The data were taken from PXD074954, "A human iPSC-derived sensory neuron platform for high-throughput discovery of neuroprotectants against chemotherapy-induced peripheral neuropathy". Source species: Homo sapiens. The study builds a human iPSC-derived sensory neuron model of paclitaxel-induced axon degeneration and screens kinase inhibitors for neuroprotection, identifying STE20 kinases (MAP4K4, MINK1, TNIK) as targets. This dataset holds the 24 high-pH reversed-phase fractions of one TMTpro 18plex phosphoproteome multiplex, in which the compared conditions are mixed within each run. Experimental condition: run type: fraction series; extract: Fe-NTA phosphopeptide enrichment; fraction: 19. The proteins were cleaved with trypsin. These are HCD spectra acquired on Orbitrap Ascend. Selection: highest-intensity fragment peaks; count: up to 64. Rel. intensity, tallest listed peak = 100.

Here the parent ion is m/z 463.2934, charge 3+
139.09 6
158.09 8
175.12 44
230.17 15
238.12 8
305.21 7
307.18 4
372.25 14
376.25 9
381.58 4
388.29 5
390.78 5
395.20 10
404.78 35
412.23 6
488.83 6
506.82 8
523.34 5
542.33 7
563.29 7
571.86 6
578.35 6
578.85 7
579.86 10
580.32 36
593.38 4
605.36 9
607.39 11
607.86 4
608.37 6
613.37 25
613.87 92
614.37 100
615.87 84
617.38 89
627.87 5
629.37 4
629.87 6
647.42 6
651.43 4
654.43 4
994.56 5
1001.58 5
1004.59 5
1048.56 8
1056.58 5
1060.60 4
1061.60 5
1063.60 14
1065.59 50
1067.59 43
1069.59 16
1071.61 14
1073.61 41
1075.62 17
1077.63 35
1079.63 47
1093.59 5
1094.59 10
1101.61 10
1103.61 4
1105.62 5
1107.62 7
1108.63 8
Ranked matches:
- (tmtpro)-AK(tmtpro)PAS(-h2o)PAR, probability 0.90
Modified residues: a TMTpro tag on the N-terminus, a TMTpro tag on K2 and dehydration on S5
Formula: C50[13C]14H108N14[15N]4O15
Calculated monoisotopic mass: 1386.8593 Da
Mass error: -0.6 ppm
Intensity explained: 18%
Backbone bonds with an ion: 6 of 7
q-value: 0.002
Residues the ladder does not order: P3-A4
Matched peaks: y(1) (175.12), y(4) (412.23), y(6) (580.32), y(7) 2+ (506.82), b(1) (376.25), b(2) 2+ (404.78), b(4) 2+ (488.83), b(5) 2+ (523.34), b(6) 2+ (571.86), b(7) 2+ (607.39), y(1)-NH3 (158.09), y(4)-NH3 (395.20), y(6)-NH3 (563.29), tag ion (305.21)